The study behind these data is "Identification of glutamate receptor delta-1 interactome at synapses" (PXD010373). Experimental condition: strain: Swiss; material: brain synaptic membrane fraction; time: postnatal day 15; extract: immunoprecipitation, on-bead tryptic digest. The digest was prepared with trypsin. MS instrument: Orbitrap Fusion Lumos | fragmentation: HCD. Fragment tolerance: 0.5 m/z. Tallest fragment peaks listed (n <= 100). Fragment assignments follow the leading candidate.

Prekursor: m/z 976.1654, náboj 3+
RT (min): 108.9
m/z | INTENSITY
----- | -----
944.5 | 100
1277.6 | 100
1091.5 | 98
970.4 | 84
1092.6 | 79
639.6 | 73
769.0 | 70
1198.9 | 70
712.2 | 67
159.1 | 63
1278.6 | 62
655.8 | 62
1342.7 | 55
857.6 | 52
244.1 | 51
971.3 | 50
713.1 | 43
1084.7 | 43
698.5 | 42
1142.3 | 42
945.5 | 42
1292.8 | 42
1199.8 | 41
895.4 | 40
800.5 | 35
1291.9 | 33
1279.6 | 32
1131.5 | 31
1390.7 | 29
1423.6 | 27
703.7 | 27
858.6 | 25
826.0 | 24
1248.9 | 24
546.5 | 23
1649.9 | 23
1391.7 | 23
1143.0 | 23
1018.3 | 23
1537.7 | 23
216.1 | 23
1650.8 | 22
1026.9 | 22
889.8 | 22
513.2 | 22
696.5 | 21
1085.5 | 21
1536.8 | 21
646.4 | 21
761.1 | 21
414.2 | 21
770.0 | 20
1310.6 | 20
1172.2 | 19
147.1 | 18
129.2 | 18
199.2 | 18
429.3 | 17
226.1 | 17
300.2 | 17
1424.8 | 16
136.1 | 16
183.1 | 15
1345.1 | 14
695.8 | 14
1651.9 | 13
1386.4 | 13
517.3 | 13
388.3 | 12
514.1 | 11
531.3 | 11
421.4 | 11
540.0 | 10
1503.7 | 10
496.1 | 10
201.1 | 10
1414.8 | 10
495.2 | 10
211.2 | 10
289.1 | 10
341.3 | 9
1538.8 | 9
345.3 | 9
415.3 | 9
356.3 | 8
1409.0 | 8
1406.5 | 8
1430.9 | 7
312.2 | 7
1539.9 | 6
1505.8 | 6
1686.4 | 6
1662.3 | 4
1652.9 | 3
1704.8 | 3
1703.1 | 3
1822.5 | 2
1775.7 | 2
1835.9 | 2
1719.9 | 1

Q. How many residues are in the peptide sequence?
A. It has 26 residues.

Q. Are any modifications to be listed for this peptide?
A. No, there is none to report.

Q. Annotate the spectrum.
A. 129.2 -> y1-H2O; 147.1 -> y1; 159.1 -> imm W; 216.1 -> a2; 226.1 -> b2-H2O; 244.1 -> b2; 345.3 -> b3; 388.3 -> y3; 414.2 -> b4-H2O; 429.3 -> y8^2+; 513.2 -> b5-H2O; 517.3 -> y4; 531.3 -> b5; 540.0 -> y14^3+; 546.5 -> y10^2+; 646.4 -> y5; 655.8 -> b12^2+; 695.8 -> y12^2+; 712.2 -> b13^2+; 769.0 -> b14^2+; 800.5 -> y7; 857.6 -> y8; 858.6 -> y8 M+1; 895.4 -> y24^3+; 944.5 -> y9; 945.5 -> y9 M+1; 970.4 -> precursor-H2O^3+; 1084.7 -> y19^2+; 1091.5 -> y10; 1092.6 -> y10 M+1; 1142.3 -> y20^2+; 1198.9 -> y21^2+; 1277.6 -> y11; 1278.6 -> y11 M+1; 1291.9 -> y23^2+; 1310.6 -> b12; 1390.7 -> y12; 1391.7 -> y12 M+1; 1423.6 -> b13; 1424.8 -> b13 M+1; 1503.7 -> y13; 1536.8 -> b14; 1537.7 -> b14 M+1; 1649.9 -> b15; 1650.8 -> b15 M+1; 1835.9 -> b16

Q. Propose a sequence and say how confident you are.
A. NETSVIDHIGEDLLIWFSGPGEEKLK [almost certain]

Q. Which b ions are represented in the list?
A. b2, b3, b5, b12, b13, b14, b15 and b16.

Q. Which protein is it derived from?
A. Rho guanine nucleotide exchange factor 12 (Arhgef12, Q8R4H2), residues 856 to 881.